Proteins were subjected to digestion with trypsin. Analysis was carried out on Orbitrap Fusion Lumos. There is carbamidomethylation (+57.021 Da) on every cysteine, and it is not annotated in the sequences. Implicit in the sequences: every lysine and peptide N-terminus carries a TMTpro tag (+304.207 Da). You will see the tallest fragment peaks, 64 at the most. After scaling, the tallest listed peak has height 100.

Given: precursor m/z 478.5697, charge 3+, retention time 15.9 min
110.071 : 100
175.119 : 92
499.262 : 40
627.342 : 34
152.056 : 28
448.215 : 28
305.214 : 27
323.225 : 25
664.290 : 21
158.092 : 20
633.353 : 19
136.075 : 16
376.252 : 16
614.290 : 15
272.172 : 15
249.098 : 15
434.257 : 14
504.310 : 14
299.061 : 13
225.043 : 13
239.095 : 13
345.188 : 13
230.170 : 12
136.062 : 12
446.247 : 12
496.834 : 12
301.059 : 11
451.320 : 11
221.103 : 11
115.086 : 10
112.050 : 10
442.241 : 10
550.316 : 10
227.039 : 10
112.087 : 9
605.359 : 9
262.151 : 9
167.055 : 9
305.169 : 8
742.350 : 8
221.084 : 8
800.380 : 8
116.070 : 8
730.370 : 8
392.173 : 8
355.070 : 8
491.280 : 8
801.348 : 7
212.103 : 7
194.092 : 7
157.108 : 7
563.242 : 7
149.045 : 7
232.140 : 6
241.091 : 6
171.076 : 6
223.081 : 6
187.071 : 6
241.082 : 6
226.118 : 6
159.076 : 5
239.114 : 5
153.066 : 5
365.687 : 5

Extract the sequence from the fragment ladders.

For precursor m/z 478.5697 and charge 3+: neutral mass 1432.687 Da.

y series | from C-terminus | start H2O + H+ (19.018):
y1 175.119: +156.101 = R
y? 448.215: +273.096 = possibly C(+57.02) + L/I, or S + W
y? 563.242: +115.027 = D
y? 664.290: +101.048 = T
y? 801.348: +137.058 = H
From the last y ion to the whole peptide (MH+): 632.35 = an unresolved gap

Reading from the N-terminal end, the b series starts at a proton (1.007):
b1 376.252: +375.245 = A with the terminal +304.21
b2 504.310: +128.058 = Q
b3 633.353: +129.043 = E

Combined: AQEHTD[273.096]R. These steps give only the mass of each gap.

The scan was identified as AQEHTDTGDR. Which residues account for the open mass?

273.096 Da is TGD, whose residues add up to 273.096.
Total: 1432.687 Da calculated, 1432.687 Da from the precursor.

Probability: 0.99
Peak annotations: 175.119 -> y1; 448.215 -> y4; 563.242 -> y5; 664.290 -> y6; 801.348 -> y7; 376.252 -> b1; 504.310 -> b2; 633.353 -> b3; 157.108 -> y1-18; 158.092 -> y1-17; 392.173 -> y7-18^2; 605.359 -> a3; 110.071 -> H immonium; 112.087 -> R-17 immonium; 305.214 -> tag ion